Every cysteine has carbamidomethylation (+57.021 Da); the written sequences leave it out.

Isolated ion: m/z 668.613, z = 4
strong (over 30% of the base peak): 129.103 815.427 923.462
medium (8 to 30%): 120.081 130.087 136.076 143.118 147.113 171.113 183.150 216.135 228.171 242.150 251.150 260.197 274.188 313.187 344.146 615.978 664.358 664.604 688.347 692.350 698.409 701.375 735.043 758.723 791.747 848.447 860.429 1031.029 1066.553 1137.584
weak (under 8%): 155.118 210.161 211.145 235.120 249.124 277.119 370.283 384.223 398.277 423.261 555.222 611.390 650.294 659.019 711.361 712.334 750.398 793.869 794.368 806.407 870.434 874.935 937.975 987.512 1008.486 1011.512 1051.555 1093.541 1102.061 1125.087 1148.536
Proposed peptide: KVAVAAASKPHVEIRQ(+0.98)DGDQFYIK
Certainty: fairly confident
Alternative assignments: KVAVAAASKPHVEIRQDGDQ(+0.98)FYIK, doubtful
Calculated monoisotopic mass: 2670.4130 Da
Bond coverage: 16 of 23
From protein: Cellular retinoic acid-binding protein 1 (CRABP1, P29762)
Species: Homo sapiens
Annotation for the leading candidate:
F immonium: 120.081
y(1)-H2O: 129.103
y(1)-NH3: 130.087
Y immonium: 136.076
internal VA-CO: 143.118
y(1): 147.113
internal VA: 171.113
b(2)-H2O: 210.161
b(2)-NH3: 211.145
internal SK: 216.135
b(2): 228.171
internal PH: 235.120
internal AVA: 242.150
y(2): 260.197
internal SKP: 313.187
a(4): 370.283
internal ASKP: 384.223
b(4): 398.277
y(3): 423.261
b(7): 611.390
y(15)^3: 615.978
parent-NH3^4: 664.358
parent-NH3^4 iso1: 664.604
y(11)^2: 692.350
b(20)^3: 701.375
y(18)^3: 711.361
y(19)^3: 735.043
b(21)^3: 750.398
y(20)^3: 758.723
y(21)^3: 791.747
y(13)^2: 806.407
y(22)^3: 815.427
y(23)^3: 848.447
y(7): 870.434
y(14)^2: 874.935
y(15)^2: 923.462
y(17)^2: 1031.029
b(20)^2: 1051.555
y(18)^2: 1066.553
y(19)-NH3^2: 1093.541
y(19)^2: 1102.061
b(21)^2: 1125.087
y(20)^2: 1137.584

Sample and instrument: Organism of origin: Homo sapiens. The digesting enzyme was trypsin. Spectra were acquired by HCD fragmentation.